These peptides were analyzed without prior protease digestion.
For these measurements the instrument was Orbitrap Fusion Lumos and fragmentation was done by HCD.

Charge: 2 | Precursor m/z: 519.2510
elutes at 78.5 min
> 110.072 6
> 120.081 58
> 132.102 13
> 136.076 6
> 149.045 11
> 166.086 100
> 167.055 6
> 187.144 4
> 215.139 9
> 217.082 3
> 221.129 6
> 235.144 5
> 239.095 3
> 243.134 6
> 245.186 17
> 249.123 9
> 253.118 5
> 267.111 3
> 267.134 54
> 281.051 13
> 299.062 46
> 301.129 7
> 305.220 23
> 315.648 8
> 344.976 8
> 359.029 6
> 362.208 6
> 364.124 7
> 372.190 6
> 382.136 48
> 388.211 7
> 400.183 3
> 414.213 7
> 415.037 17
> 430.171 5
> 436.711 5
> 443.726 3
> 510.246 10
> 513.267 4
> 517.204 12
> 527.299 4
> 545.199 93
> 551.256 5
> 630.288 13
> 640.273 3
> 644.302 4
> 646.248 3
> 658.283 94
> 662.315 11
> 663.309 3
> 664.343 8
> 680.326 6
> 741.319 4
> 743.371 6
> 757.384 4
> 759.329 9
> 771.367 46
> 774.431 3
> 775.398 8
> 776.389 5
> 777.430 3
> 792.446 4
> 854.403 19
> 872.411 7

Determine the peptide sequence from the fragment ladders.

From precursor m/z 519.2510 and charge 2+, the neutral mass comes to 1036.487 Da.

In the b series, reading runs from the N-terminus and begins at a proton (1.007):
b(n) 382.136: +381.129 = a gap, left open
b(n) 545.199: +163.063 = Y
b(n) 658.283: +113.084 = L/I
b(n) 771.367: +113.084 = L/I
b(n) 872.411: +101.044 = T
Remainder from the last b ion to MH+ minus water: 147.07 = F

What the steps support is <381.129>YLLTF; they leave the rest open. Mass does not tell L from I, so L stands for either.

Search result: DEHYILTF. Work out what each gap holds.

DEH weighs 381.128, for the gap of 381.129.
Peptide mass: 1036.487 Da (calculated).

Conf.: very strong
Assigned peaks:
166.09  y1
267.13  y2
382.14  b3
545.20  b4
658.28  b5
771.37  b6
872.41  b7
436.71  b7^2
249.12  y2-H2O
362.21  y3-H2O
388.21  y6-H2O^2
364.12  b3-H2O
640.27  b5-H2O
854.40  b7-H2O
217.08  a2
517.20  a4
630.29  a5
743.37  a6
510.25  precursor-H2O^2
187.14  LT-CO internal
215.14  LT internal
267.11  EH internal
301.13  HY internal
414.21  HYI internal
430.17  EHY internal
527.30  HYIL internal
110.07  immonium H
120.08  immonium F
136.08  immonium Y